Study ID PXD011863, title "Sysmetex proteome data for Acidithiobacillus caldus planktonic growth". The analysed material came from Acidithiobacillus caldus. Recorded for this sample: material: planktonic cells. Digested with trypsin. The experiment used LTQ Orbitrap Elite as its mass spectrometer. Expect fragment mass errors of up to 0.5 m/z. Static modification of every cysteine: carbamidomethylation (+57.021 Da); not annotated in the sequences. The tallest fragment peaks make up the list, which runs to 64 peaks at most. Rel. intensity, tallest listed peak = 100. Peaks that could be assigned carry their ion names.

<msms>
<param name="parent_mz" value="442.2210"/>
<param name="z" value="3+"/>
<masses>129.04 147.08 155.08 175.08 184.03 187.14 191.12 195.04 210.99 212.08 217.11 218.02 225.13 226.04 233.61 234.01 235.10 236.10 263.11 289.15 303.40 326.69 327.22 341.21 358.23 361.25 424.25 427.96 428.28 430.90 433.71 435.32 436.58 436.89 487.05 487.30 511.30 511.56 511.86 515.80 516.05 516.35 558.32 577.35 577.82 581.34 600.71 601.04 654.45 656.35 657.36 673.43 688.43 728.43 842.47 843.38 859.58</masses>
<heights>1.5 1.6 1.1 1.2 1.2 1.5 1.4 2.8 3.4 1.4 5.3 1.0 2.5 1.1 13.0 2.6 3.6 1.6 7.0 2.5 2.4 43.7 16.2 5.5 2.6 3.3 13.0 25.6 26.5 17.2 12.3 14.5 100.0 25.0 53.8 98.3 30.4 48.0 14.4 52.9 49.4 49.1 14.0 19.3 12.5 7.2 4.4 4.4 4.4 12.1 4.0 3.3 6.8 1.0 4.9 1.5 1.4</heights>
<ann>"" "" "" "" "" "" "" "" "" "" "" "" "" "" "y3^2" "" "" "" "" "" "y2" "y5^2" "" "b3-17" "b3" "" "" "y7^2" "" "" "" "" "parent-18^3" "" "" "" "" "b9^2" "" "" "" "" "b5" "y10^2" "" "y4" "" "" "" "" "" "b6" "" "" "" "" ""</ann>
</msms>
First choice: [+43.0058]-KGELSDADYRK - favoured, 80%; K[+43.0058]GELSDADYRK - outside chance, 5%
Too few site-determining ions to place the modification firmly.
Precursor neutral mass: 1323.641 Da